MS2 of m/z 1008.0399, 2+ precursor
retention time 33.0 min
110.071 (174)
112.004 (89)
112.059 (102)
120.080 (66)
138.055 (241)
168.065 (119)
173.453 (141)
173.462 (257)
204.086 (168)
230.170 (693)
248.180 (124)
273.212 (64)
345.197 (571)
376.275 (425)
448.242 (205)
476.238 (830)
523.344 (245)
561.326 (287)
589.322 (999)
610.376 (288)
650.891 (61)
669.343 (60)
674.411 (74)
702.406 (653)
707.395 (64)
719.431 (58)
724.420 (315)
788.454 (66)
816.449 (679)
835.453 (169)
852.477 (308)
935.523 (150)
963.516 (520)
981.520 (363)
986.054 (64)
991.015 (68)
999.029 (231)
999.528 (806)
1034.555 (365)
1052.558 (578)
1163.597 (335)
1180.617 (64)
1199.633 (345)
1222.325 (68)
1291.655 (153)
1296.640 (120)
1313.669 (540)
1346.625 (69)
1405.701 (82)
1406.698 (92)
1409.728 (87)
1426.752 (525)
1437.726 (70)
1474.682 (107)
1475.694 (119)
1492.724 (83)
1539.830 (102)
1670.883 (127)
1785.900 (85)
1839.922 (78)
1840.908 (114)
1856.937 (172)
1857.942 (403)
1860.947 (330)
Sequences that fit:
1. (+229.16)-DMILNFAEQNSFK(+229.16), probability 0.99
Modified residues: a TMT 6/10/11-plex tag on the N-terminus and a TMT 6/10/11-plex tag on K13 | Elemental formula: C85[13C]8H145N19[15N]2O26S | Theoretical neutral mass: 2014.0599 Da | Mass error: +2.6 ppm | Bond coverage: 12 of 12 | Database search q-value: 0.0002 | Protein match: 6-phosphofructo-2-kinase/fructose-2,6-bisphosphatase 2 (PFKFB2, O60825) | Organism: Homo sapiens | Observed mass: 2014.065 Da | Residues whose order the peaks leave open: none
Fragment annotation:
120.080: imm. F
230.170: intact tag
345.197: b1
376.275: y1
448.242: a2
476.238: b2
523.344: y2
561.326: a3
589.322: b3
610.376: y3
674.411: a4
702.406: b4
707.395: y4-NH3
724.420: y4
788.454: a5
816.449: b5
835.453: y5-NH3
852.477: y5
935.523: a6
963.516: b6
981.520: y6
999.029: precursor-H2O++
999.528: precursor-NH3++
1034.555: b7
1052.558: y7
1163.597: b8
1199.633: y8
1291.655: b9
1296.640: y9-NH3
1313.669: y9
1405.701: b10
1406.698: b10 isotope
1409.728: y10-NH3
1426.752: y10
1475.694: b11-NH3
1492.724: b11
1539.830: y11
1670.883: y12

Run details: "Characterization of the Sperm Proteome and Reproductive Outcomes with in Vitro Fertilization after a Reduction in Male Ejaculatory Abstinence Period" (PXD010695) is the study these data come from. The sample was obtained from Homo sapiens. Sample details: material: sperm from semen; clinical group: normal. Enzyme: trypsin. Spectra from Orbitrap Fusion, fragmentation method HCD.